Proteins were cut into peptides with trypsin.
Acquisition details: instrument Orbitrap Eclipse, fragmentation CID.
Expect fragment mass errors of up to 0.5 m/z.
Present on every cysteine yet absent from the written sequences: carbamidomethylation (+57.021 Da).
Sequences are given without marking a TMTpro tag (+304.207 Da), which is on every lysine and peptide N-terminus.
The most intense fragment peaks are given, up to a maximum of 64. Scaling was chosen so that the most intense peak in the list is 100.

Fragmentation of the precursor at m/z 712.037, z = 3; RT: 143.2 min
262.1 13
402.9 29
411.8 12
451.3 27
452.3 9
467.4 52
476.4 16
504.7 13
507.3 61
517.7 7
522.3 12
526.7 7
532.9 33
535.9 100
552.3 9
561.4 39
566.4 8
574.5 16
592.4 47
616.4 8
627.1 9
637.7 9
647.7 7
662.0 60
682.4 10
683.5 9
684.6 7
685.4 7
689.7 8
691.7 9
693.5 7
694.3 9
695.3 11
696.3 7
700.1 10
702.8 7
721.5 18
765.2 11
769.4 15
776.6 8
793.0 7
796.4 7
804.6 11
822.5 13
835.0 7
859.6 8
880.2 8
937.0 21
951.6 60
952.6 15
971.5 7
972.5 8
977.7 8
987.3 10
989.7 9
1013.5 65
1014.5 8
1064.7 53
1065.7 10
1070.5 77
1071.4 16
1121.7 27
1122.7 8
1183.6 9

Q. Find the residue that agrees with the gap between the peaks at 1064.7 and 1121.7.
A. Gap of 57.0 observed, consistent with residue mass 57.0 for glycine (G).

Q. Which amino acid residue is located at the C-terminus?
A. Arginine, written R.

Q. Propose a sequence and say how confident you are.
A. VGLFTEIGPM(ox)SCFISR (99%)

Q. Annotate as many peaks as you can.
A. 262.1 (y(2)), 522.3 (y(4)), 682.4 (y(5)), 769.4 (y(6)), 1013.5 (y(8)), 507.3 (y(8)++), 1070.5 (y(9)), 535.9 (y(9)++), 1183.6 (y(10)), 592.4 (y(10)++), 574.5 (b(3)), 721.5 (b(4)), 822.5 (b(5)), 951.6 (b(6)), 1064.7 (b(7)), 532.9 (b(7)++), 1121.7 (b(8)), 561.4 (b(8)++), 937.0 (b(14)++), 526.7 (y(9)-H2O++), 804.6 (b(5)-H2O), 552.3 (b(8)-H2O++), 971.5 (b(15)-H2O++), 693.5 (a(4)), 952.6 (b(6) 13C), 1014.5 (y(8) 13C), 1065.7 (b(7) 13C), 1071.4 (y(9) 13C), 1122.7 (b(8) 13C)

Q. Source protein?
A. DNA-directed RNA polymerase II subunit RPB7 (POLR2G, P62487), residues 95 to 110.

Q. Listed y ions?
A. y2, y4, y5, y6, y8, y9 and y10.

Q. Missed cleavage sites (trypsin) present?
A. No missed cleavages.